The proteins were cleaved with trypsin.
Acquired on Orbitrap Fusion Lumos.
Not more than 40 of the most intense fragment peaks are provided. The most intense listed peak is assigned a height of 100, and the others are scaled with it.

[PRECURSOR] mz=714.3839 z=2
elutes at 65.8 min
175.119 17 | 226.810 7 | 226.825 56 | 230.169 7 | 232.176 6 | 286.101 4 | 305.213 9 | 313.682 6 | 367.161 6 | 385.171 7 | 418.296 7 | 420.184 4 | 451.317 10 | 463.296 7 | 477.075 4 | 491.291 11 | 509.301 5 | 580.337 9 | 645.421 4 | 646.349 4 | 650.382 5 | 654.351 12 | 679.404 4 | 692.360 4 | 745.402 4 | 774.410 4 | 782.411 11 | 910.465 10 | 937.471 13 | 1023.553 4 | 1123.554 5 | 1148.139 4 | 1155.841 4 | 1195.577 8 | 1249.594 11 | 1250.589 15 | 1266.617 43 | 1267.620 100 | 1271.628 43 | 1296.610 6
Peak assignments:
175.119	y1
646.349	y5
774.410	y6
937.471	y7
491.291	b1
654.351	b2
782.411	b3
910.465	b4
1023.553	b5
463.296	a1
305.213	intact tag
Matches:
#1 (+304.21)-WYQQLTER: very high
PTMs: a TMTpro tag on the N-terminus; Molecular formula: C59[13C]7H99N15[15N]2O18; Error: +0.2 ppm; Share of listed intensity explained: 20%; Backbone bonds with an ion: 6 of 7; Precursor neutral mass: 1426.753 Da; Stretches of unproven order: T6-E7